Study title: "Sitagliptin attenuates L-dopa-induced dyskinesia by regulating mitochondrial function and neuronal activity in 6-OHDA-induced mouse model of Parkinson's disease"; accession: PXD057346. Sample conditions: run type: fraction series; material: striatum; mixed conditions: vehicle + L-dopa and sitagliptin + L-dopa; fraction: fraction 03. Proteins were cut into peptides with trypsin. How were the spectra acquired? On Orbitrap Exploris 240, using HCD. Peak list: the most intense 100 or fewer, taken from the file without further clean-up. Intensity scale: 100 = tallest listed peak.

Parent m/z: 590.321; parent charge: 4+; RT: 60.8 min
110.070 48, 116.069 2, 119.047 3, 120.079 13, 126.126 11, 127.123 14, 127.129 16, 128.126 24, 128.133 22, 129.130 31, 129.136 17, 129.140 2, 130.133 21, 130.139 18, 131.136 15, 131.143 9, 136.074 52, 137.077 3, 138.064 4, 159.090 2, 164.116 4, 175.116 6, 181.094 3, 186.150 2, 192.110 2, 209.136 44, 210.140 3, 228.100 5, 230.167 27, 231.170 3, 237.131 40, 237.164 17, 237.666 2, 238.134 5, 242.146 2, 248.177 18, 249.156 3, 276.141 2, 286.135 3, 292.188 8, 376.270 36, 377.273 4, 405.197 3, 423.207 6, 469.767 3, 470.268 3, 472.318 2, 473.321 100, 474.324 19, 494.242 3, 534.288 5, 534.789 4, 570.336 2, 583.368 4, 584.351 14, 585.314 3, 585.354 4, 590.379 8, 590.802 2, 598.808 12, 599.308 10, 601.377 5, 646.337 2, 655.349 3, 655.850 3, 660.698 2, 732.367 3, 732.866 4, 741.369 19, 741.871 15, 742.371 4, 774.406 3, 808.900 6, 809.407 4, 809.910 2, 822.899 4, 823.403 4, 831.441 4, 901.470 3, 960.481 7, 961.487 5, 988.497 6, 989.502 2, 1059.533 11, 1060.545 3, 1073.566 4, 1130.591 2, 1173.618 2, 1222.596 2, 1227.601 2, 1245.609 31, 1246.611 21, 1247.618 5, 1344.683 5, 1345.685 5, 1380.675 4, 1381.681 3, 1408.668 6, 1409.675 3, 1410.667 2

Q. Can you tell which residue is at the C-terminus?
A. Lysine, K.

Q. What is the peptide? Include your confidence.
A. HVWASK[TMT6plex]EELGDYLQPK[TMT6plex] (prob. 99%)

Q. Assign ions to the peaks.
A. 110.070 [imm H], 126.126 [reporter], 127.123 [reporter], 127.129 [reporter], 128.126 [reporter], 128.133 [reporter], 129.130 [reporter], 129.136 [reporter], 129.140 [reporter], 130.133 [reporter], 130.139 [reporter], 131.136 [reporter], 131.143 [reporter], 136.074 [imm Y], 137.077 [imm Y isotope], 159.090 [imm W], 209.136 [a2], 210.140 [a2 isotope], 230.167 [whole tag], 231.170 [whole tag isotope], 237.131 [b2], 237.164 [y2(2+)], 237.666 [y2(2+) isotope], 238.134 [b2 isotope], 242.146 [internal-LQ], 286.135 [internal-LGD], 376.270 [y1], 377.273 [y1 isotope], 405.197 [b3-18], 423.207 [b3], 469.767 [b6(2+)], 470.268 [b6(2+) isotope], 473.321 [y2], 474.324 [y2 isotope], 494.242 [b4], 534.288 [b7(2+)], 534.789 [b7(2+) isotope], 583.368 [y3-18], 584.351 [y3-17], 585.354 [y3-17 isotope], 598.808 [b8(2+)], 599.308 [b8(2+) isotope], 601.377 [y3], 655.349 [b9(2+)], 655.850 [b9(2+) isotope], 732.367 [b11-18(2+)], 732.866 [b11-18(2+) isotope], 741.369 [b11(2+)], 741.871 [b11(2+) isotope], 742.371 [b11(2+) 2nd isotope], 822.899 [b12(2+)], 823.403 [b12(2+) isotope]